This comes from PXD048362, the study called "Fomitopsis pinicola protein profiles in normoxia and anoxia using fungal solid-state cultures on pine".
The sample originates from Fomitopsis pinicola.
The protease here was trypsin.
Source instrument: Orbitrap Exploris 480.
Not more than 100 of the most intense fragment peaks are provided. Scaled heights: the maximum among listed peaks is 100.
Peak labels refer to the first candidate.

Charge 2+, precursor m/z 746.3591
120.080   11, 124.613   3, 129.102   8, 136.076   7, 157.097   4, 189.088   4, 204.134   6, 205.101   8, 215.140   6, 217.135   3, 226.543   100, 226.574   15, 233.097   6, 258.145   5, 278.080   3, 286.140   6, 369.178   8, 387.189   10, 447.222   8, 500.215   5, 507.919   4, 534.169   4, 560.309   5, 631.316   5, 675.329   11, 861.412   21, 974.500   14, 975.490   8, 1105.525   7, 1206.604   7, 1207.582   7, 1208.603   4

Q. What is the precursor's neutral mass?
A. 1490.704 Da, i.e. (m/z − 1.00728) × 2.

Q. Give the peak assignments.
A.
129.10	y(1)-H2O
204.13	y(2)
258.15	a(3)
286.14	b(3)
369.18	b(4)-H2O
387.19	b(4)
447.22	y(4)
500.22	b(5)-H2O
560.31	y(5)
631.32	b(6)
675.33	y(6)
861.41	y(7)
974.50	y(8)
1105.53	y(9)
1206.60	y(10)

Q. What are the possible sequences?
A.
* DGITMLWDLNEGK, probability 99%